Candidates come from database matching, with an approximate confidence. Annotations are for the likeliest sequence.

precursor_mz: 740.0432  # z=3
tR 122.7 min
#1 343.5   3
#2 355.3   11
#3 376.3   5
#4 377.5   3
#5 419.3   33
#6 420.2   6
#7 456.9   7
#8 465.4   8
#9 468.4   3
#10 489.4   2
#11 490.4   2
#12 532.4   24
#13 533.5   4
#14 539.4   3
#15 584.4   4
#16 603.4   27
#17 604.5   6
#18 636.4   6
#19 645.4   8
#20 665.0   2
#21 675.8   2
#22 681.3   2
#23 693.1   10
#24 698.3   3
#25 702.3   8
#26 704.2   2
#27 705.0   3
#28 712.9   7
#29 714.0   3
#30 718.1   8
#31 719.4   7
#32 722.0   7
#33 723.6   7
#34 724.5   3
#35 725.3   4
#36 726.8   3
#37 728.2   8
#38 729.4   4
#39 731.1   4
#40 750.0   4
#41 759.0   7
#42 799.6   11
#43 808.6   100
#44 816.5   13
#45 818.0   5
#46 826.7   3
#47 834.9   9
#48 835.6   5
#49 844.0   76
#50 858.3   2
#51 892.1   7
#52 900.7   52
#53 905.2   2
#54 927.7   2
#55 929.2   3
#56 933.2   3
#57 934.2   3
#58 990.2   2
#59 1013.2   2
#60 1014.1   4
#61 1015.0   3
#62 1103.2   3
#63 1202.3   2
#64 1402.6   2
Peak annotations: y_3 +PM[Oxidation]R at 419.3, y_4 +L at 532.4, y_5 +A at 603.4, y_7 +NV at 816.5, y_8(2+) +L at 465.4, y_14(2+) at 818.0, b_3 +[TMT6plex]-LLQ at 584.4, b_9(2+) at 645.4, b_10 +L at 1402.6, b_11(2+) +N at 759.0, b_12(2+) +V at 808.6, b_13(2+) +A at 844.0, b_14(2+) +L at 900.7, b_9-H2O(2+) at 636.4, b_10-H2O(2+) at 693.1, b_12-H2O(2+) at 799.6, b_13-H2O(2+) at 834.9, y_6 or b_10(2+) at 702.3, y_3 iso1 at 420.2, y_4 iso1 at 533.5, y_5 iso1 at 604.5
Possible peptides: {"[TMT6plex]-LLQNC[Carbamidomethyl]NDDSLNVALPM[Oxidation]R": "99%"}
PTMs: a TMT 6/10/11-plex tag on the N-terminus, carbamidomethylation on C5 and oxidation on M16
Chemical formula: C89[13C]4H157N26[15N]O31S2
Matched intensity: 71%
Cleavages seen: 7 of 16
Measured neutral mass: 2217.108 Da
Residues whose order the peaks leave open: L1-Q3, N4-S9, P15-R17

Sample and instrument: Organism: Homo sapiens. Recorded for this sample: run type: fraction series; material: hiPSC-derived pancreatic endocrine cells and adult pancreatic islets (mixed in TMT pool); extract: basic pH reversed-phase peptide fraction. Protease: trypsin. The instrument was Orbitrap Fusion, and the fragmentation method was CID. Fragment m/z values are accurate only to about 0.5.